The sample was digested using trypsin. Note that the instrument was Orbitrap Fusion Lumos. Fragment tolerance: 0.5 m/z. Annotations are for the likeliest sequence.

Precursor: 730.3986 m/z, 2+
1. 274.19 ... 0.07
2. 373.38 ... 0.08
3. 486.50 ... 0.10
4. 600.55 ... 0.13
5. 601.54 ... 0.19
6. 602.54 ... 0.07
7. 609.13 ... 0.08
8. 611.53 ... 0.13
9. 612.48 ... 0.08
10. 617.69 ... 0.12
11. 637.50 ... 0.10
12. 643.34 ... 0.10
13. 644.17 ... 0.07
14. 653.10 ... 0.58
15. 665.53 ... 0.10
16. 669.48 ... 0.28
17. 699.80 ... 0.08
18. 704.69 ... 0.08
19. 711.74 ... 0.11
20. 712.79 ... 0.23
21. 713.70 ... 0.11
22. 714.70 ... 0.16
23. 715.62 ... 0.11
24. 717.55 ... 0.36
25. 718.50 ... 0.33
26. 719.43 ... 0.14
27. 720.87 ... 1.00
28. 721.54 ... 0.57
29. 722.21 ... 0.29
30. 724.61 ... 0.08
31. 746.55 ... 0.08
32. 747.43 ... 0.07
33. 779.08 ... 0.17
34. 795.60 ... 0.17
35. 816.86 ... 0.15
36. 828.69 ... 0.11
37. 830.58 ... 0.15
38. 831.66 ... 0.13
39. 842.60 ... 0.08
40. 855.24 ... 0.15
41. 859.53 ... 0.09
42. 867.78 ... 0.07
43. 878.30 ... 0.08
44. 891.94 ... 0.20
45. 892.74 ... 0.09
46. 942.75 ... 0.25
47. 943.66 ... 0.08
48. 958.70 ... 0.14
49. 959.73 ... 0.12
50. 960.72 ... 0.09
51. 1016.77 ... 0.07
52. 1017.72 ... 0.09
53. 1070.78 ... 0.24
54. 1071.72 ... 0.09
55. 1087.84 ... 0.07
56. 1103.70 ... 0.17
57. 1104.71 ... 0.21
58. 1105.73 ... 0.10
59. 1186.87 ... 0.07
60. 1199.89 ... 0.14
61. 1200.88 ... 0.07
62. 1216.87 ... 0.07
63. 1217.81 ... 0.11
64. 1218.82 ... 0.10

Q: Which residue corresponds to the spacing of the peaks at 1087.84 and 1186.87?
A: Difference 99.03, in line with valine (V) (residue mass 99.07).

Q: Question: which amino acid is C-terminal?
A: Arginine, R.

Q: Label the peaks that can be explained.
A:
373.38 → y3
486.50 → y4
601.54 → y5
714.70 → y6
828.69 → y7
942.75 → y8
1070.78 → y9
1199.89 → y10
600.55 → y10^2+
746.55 → b6
859.53 → b7
1087.84 → b9
1186.87 → b10
842.60 → b7-NH3
721.54 → precursor-H2O^2+
602.54 → y5 13C
943.66 → y8 13C
1071.72 → y9 13C
1200.88 → y10 13C

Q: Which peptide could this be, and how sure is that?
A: FLEQNNLDLVVR
How sure: 99%

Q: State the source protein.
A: Serine/threonine-protein phosphatase 5 (PP5-1, D8STJ8), residues 396 to 407.

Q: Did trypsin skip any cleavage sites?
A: No.

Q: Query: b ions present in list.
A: b6, b7, b9 and b10.

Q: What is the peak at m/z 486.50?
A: That's y4 at m/z 486.50, in other words the last 4 residues (LVVR), charge 1+.